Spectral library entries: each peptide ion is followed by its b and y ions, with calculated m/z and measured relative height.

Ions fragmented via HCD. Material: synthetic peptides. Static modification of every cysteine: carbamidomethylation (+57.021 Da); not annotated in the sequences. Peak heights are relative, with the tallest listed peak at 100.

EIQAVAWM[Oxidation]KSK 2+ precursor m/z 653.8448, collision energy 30
m/z=147.11, h=10, assignment=y1
m/z=234.14, h=16, assignment=y2
m/z=243.13, h=20, assignment=b2
m/z=362.24, h=16, assignment=y3
m/z=371.19, h=37, assignment=b3
m/z=383.70, h=3, assignment=y6++
m/z=433.23, h=4, assignment=y7++
m/z=442.23, h=37, assignment=b4
m/z=468.75, h=4, assignment=y8++
m/z=509.28, h=21, assignment=y4
m/z=532.78, h=40, assignment=y9++
m/z=541.30, h=10, assignment=b5
m/z=589.32, h=12, assignment=y10++
m/z=612.34, h=5, assignment=b6
m/z=695.35, h=35, assignment=y5
m/z=766.39, h=100, assignment=y6
m/z=798.41, h=1, assignment=b7
m/z=865.46, h=55, assignment=y7
m/z=936.50, h=70, assignment=y8
m/z=1064.56, h=33, assignment=y9
m/z=1160.58, h=3, assignment=b10

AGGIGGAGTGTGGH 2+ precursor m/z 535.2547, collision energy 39
m/z=129.07, h=26, assignment=b2
m/z=156.08, h=100, assignment=y1
m/z=186.09, h=77, assignment=b3
m/z=213.10, h=46, assignment=y2
m/z=270.12, h=71, assignment=y3
m/z=299.17, h=5, assignment=b4
m/z=329.15, h=1, assignment=y8++
m/z=356.19, h=1, assignment=b5
m/z=371.17, h=37, assignment=y4
m/z=428.19, h=44, assignment=y5
m/z=529.24, h=17, assignment=y6
m/z=586.26, h=33, assignment=y7
m/z=657.30, h=12, assignment=y8
m/z=714.32, h=16, assignment=y9
m/z=771.34, h=52, assignment=y10

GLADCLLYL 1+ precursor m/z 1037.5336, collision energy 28
m/z=171.11, h=4, assignment=b2
m/z=242.15, h=5, assignment=b3
m/z=295.17, h=7, assignment=y2
m/z=357.18, h=22, assignment=b4
m/z=408.25, h=2, assignment=y3
m/z=517.21, h=35, assignment=b5
m/z=630.29, h=100, assignment=b6
m/z=681.36, h=2, assignment=y5
m/z=743.38, h=62, assignment=b7
m/z=906.44, h=23, assignment=b8

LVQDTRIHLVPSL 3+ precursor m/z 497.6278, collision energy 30
m/z=110.07, h=12, assignment=imm(H)
m/z=132.10, h=41, assignment=y1
m/z=213.16, h=18, assignment=b2
m/z=219.13, h=17, assignment=y2
m/z=316.19, h=73, assignment=y3
m/z=341.22, h=3, assignment=b3
m/z=413.74, h=2, assignment=b7++
m/z=415.26, h=4, assignment=y4
m/z=456.25, h=3, assignment=b4
m/z=482.27, h=100, assignment=b8++
m/z=518.32, h=1, assignment=y9++
m/z=538.81, h=73, assignment=b9++
m/z=588.35, h=40, assignment=b10++
m/z=636.87, h=3, assignment=b11++
m/z=639.86, h=5, assignment=y11++
m/z=665.40, h=1, assignment=y6
m/z=680.39, h=9, assignment=b12++
m/z=689.40, h=2, assignment=y12++
m/z=713.39, h=2, assignment=b6
m/z=826.48, h=9, assignment=b7
m/z=963.54, h=31, assignment=b8
m/z=1076.62, h=4, assignment=b9
m/z=1175.69, h=4, assignment=b10

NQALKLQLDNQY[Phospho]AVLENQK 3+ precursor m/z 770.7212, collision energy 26
m/z=147.11, h=6, assignment=y1
m/z=243.11, h=58, assignment=b2
m/z=314.15, h=33, assignment=b3
m/z=389.21, h=21, assignment=y3
m/z=427.23, h=5, assignment=b4
m/z=518.26, h=32, assignment=y4
m/z=569.81, h=4, assignment=b10++
m/z=586.77, h=11, assignment=y9++
m/z=631.34, h=49, assignment=y5
m/z=633.84, h=12, assignment=b11++
m/z=643.79, h=10, assignment=y10++
m/z=668.41, h=5, assignment=b6
m/z=730.41, h=35, assignment=y6
m/z=755.36, h=28, assignment=b12++
m/z=757.85, h=5, assignment=y12++
m/z=790.88, h=22, assignment=b13++
m/z=796.47, h=12, assignment=b7
m/z=801.45, h=53, assignment=y7
m/z=909.55, h=16, assignment=b8
m/z=942.47, h=29, assignment=y15++
m/z=999.01, h=29, assignment=y16++
m/z=1024.58, h=14, assignment=b9
m/z=1034.53, h=100, assignment=y17++
m/z=1044.48, h=54, assignment=y8
m/z=1138.62, h=4, assignment=b10